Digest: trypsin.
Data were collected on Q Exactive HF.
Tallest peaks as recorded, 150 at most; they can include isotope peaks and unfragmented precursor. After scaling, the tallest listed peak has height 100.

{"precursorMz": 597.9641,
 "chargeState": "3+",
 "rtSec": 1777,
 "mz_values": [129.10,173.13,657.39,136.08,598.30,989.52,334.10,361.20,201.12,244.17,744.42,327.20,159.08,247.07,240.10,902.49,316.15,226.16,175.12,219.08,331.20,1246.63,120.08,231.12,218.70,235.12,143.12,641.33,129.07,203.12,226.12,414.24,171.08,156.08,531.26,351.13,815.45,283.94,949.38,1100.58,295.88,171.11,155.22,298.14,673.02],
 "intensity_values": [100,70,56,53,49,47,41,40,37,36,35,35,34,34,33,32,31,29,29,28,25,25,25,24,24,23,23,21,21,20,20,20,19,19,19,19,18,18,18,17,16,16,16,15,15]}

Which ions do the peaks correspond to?
y2 +PK at 244.17, y3 +S at 331.20, y6 +PTK at 657.39, y7 +S at 744.42, y8 +A at 815.45, y9 +S at 902.49, y10 +S at 989.52, y12 +EQ at 1246.63, y15^3 +DMV at 531.26, b2 +LS at 201.12, b3 +D at 316.15, y1-H2O at 129.10, y2-H2O at 226.16, b3-H2O at 298.14, a2 at 173.13, PTK internal at 327.20, SDM internal at 334.10, SPTK internal at 414.24

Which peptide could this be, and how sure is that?
LSDMVEQSSASPTKSPK
Confidence: 99%